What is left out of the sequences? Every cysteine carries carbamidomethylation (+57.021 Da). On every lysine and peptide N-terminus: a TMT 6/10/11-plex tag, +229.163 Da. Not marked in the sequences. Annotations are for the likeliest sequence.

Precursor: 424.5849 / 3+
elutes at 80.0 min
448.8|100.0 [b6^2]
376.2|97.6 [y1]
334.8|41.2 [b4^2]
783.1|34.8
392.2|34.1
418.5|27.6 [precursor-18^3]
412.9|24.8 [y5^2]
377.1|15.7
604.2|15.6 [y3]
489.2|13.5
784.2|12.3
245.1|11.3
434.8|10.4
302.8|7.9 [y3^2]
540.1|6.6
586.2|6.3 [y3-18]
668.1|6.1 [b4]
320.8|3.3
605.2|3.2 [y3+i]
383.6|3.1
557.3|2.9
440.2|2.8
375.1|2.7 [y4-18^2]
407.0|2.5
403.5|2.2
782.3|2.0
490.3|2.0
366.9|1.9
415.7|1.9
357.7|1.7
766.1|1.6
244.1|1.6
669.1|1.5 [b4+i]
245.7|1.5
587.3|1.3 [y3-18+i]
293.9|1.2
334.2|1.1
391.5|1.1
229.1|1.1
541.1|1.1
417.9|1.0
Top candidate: FAGYIDK (tentative, 60%); else FAGYDIK (speculative, 30%)
These differ by one swap of neighbours.
Measured neutral mass: 1270.733 Da

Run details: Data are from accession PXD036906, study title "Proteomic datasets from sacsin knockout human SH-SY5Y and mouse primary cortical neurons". The specimen is from Mus musculus. The enzyme used for digestion was trypsin. Fragmentation used: CID. Fragment masses are of low resolution, good to about 0.5 m/z.